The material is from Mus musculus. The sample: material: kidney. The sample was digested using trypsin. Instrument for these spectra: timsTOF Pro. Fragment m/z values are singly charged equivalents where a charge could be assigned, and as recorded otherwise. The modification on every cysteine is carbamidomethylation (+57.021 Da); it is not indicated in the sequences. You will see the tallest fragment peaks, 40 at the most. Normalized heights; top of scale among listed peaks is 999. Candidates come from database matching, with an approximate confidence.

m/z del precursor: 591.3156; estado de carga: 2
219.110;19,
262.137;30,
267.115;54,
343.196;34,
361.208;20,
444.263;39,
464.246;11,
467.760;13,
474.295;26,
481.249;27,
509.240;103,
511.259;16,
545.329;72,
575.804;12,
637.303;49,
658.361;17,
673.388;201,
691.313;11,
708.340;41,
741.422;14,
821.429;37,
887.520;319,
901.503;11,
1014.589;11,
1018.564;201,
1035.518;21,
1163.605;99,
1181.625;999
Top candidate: YMK[+86.0368]QAIVDK
How sure: fairly confident, 90%
Modifications: hydroxyisobutyrylation on K3 | Calculated mass: 1180.6162 Da | Bonds covered: 8 of 8 | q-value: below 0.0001 | Order not fixed by the main ion series: none
Peaks accounted for:
219.110;19 = ?,
262.137;30 = y2,
267.115;54 = a2,
343.196;34 = y3-H2O,
361.208;20 = y3,
444.263;39 = y7(2+),
464.246;11 = ?,
467.760;13 = ?,
474.295;26 = y4,
481.249;27 = a3,
509.240;103 = b3,
511.259;16 = ?,
545.329;72 = y5,
575.804;12 = ?,
637.303;49 = b4,
658.361;17 = ?,
673.388;201 = y6,
691.313;11 = b5-NH3,
708.340;41 = b5,
741.422;14 = ?,
821.429;37 = b6,
887.520;319 = y7,
901.503;11 = ?,
1014.589;11 = ?,
1018.564;201 = y8,
1035.518;21 = b8,
1163.605;99 = ?,
1181.625;999 = p